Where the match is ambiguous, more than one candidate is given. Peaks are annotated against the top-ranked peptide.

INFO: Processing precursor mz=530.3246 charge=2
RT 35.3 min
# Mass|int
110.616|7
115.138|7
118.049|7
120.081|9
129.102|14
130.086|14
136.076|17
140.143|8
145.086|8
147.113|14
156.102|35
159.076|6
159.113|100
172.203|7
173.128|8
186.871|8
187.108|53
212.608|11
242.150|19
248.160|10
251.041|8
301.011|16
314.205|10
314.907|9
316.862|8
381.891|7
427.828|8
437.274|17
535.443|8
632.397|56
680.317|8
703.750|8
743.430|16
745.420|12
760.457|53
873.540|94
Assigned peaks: 159.113 -> a2, 873.540 -> y7, 632.397 -> y5, 187.108 -> b2, 760.457 -> y6, 242.150 -> internal LQ, 437.274 -> y7^2, 743.430 -> y6-17, 130.086 -> y1-17, 147.113 -> y1, 129.102 -> y1-18, 248.160 -> y2, 314.205 -> internal K(lac)L
Assignment: SVLQAK(lac)LTK
Est. probability: 85%
Modified residues: lactylation on K6 | Chemical formula: C47H86N12O15 | Theoretical neutral mass: 1058.6336 Da | Precursor error: +1.0 ppm | Explained intensity: 67% | Backbone bonds with an ion: 5 of 8 | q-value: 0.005 | Precursor neutral mass: 1058.635 Da

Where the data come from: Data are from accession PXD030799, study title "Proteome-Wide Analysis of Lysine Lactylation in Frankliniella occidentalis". Species: Frankliniella sp. BIOUG14947-G11. Survey of lysine lactylation across the proteome of the western flower thrips, a vector of plant viruses. Whole thrips proteins were digested and lactylated peptides were enriched with an anti-lactyllysine antibody; there are no experimental groups. The sample: material: whole insect; extract: anti-lactyllysine immunoaffinity enrichment. Protease: trypsin. Tandem mass spectra were obtained on Q Exactive HF by means of HCD fragmentation.